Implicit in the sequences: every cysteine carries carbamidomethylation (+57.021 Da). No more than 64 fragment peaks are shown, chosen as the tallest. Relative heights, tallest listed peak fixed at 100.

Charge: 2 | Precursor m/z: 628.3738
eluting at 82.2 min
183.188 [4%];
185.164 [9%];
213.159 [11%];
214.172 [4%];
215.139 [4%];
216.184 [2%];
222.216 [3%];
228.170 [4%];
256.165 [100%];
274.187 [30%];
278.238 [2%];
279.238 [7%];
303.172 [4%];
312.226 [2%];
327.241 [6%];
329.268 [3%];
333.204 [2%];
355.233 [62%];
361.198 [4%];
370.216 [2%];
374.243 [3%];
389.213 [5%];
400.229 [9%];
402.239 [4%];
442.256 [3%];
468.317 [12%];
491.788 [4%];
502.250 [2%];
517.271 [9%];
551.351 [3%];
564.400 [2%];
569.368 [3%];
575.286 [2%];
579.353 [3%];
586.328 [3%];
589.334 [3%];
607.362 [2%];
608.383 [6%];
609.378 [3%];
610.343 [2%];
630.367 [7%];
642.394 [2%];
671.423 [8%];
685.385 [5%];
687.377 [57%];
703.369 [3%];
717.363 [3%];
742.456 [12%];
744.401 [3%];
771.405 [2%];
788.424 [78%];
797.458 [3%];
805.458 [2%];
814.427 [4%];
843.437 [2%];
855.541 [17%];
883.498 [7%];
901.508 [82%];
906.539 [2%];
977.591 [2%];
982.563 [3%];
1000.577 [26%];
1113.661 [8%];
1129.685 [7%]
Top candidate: [+43.0058]-VLVLTGLQDVR, probability 99%
Modifications: carbamylation on the N-terminus
Error: +2.8 ppm
Matched intensity: 76%
Neutral mass: 1254.733 Da
Identified fragments:
185.164	int(LV-CO)
213.159	int(LV)
215.139	int(LT)
228.170	a2
256.165	b2
274.187	y2
327.241	a3
355.233	b3
389.213	y3
442.256	y8-H2O++
468.317	b4
491.788	y9-H2O++
517.271	y4
551.351	b5-H2O
569.368	b5
687.377	y6
771.405	y7-NH3
788.424	y7
883.498	y8-H2O
901.508	y8
982.563	b9
1000.577	y9
1113.661	y10

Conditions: Organism(s): Homo sapiens. Experimental condition: strain: BT-474; material: cultured breast cancer cells; extract: full proteome, hydrophilic strong anion exchange fractionation; fraction: 6. Peptides were produced with trypsin as the protease. For these spectra the fragmentation method was HCD.